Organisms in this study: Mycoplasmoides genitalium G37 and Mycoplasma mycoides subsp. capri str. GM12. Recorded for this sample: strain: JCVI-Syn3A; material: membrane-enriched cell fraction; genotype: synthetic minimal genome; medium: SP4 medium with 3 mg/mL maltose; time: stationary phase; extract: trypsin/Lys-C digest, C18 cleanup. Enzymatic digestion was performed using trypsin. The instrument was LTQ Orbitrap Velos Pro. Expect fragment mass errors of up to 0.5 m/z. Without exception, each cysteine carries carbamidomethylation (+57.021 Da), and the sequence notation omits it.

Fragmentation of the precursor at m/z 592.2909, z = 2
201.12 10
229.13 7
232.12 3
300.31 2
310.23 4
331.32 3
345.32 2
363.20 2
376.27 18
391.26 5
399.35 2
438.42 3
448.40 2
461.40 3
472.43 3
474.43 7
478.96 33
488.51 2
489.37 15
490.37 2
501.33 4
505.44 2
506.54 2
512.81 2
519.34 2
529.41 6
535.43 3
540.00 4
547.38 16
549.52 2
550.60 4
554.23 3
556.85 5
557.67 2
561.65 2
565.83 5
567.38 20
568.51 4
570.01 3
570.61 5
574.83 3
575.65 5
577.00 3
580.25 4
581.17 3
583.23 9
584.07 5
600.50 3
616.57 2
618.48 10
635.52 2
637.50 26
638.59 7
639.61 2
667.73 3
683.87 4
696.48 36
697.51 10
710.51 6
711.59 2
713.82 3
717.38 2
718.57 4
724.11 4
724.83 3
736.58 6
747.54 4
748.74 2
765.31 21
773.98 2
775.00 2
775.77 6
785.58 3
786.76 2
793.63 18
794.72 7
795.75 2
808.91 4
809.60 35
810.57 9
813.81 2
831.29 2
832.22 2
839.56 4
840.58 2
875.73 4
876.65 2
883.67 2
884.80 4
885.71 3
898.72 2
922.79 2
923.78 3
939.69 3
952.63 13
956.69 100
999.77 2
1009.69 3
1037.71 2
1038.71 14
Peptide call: GGFEGVYEIGR [very high, 99%]
Error: +0.3 ppm
Intensity explained: 21%
Backbone bonds with an ion: 7 of 10
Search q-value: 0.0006
Protein: Lysine--tRNA ligase (lysS, Q6MUG2)
Position in protein: 245-255
Observed mass: 1182.567 Da
Peptide ends: one end was not made by the enzyme
Residues the ladder does not order: G1-E4
Peak identities: 345.32 = y3, 474.43 = y4, 637.50 = y5, 736.58 = y6, 793.63 = y7, 391.26 = b4, 547.38 = b6, 710.51 = b7, 839.56 = b8, 952.63 = b9, 1009.69 = b10, 718.57 = y6-H2O, 529.41 = b6-H2O, 583.23 = precursor-H2O 2+, 638.59 = y5 iso1, 711.59 = b7 iso1, 794.72 = y7 iso1, 840.58 = b8 iso1